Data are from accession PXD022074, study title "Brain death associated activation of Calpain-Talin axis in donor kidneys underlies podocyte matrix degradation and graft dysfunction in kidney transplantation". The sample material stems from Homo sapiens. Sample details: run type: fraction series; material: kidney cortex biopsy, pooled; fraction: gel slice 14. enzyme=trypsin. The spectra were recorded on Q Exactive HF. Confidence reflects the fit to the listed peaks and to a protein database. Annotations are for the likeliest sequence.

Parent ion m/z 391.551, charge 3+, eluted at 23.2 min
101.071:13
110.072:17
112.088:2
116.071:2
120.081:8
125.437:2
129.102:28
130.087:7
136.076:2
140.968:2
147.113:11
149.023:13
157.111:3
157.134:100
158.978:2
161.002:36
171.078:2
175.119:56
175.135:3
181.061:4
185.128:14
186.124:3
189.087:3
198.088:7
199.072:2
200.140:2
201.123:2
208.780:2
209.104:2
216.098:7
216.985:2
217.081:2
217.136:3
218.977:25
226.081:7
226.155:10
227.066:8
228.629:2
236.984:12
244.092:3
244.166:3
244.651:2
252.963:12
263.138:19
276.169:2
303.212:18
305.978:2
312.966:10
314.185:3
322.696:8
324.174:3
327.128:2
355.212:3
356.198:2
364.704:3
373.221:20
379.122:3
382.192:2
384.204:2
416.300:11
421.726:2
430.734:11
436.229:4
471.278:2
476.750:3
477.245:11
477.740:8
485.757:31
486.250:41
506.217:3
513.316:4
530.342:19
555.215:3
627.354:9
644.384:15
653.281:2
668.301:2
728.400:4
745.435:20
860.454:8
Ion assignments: 175.119 y1 +R; 303.212 y2 +K; 416.300 y3 +L; 530.342 y4 +N; 644.384 y5 +N; 322.696 y5^2; 745.435 y6 +T; 373.221 y6^2; 860.454 y7 +D; 430.734 y7^2; 185.128 b2 +AI; 200.140 y3-NH3^2; 513.316 y4-NH3; 627.354 y5-NH3; 314.185 y5-NH3^2; 728.400 y6-NH3; 364.704 y6-NH3^2; 421.726 y7-H2O^2; 485.757 y8-H2O^2; 486.250 y8-NH3^2; 157.134 a2; 189.087 int(DT-CO); 198.088 int(TN-H2O); 199.072 int(DT-H2O); 216.098 int(TN); 217.081 int(DT); 244.092 int(QD); 101.071 imm(Q); 112.088 imm(R-NH3)
Candidate peptides:
1) AIQDTNNLKR (very high, 99%)
Modifications: none | Calculated mass: 1171.6309 Da | Matched intensity: 58% | Backbone bonds with an ion: 8 of 9 | Source protein: Protein Njmu-R1 (C17orf75, Q9HAS0) | Protein positions: 326-335 | Organism: Homo sapiens | Precursor neutral mass: 1171.631 Da | Residues whose order the peaks leave open: A1-I2